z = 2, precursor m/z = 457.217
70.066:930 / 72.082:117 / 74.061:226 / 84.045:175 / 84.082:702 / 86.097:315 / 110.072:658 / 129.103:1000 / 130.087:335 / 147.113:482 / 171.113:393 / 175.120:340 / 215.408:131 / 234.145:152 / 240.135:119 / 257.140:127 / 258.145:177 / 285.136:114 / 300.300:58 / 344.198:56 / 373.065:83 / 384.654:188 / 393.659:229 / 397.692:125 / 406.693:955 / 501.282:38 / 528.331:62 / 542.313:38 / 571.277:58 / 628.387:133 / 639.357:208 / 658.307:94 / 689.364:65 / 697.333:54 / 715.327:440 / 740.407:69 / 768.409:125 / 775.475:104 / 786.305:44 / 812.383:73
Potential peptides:
1. TPGSSSYSK	99%
Intensity explained: 61%
Protein match: NHS-like protein 1 (Nhsl1, Q8CAF4)
Precursor neutral mass: 912.419 Da
Marked peaks:
147.113 y1
234.145 y2
571.277 y5
658.307 y6
715.327 y7
812.383 y8
406.693 y8++
129.103 y1-H2O
130.087 y1-NH3
397.692 y8-H2O++
74.061 a1
171.113 a2
70.066 immonium P
84.082 immonium K-NH3

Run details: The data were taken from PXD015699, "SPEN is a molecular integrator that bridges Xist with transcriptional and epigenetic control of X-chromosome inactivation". Origin (species): Mus musculus. Nuclear extracts from 50 million cells, sonication and Benzonase digestion, overnight GFP-trap magnetic agarose immunoprecipitation, five washes. For digestion, trypsin was used. Run on Q Exactive HF-X, fragmented with HCD.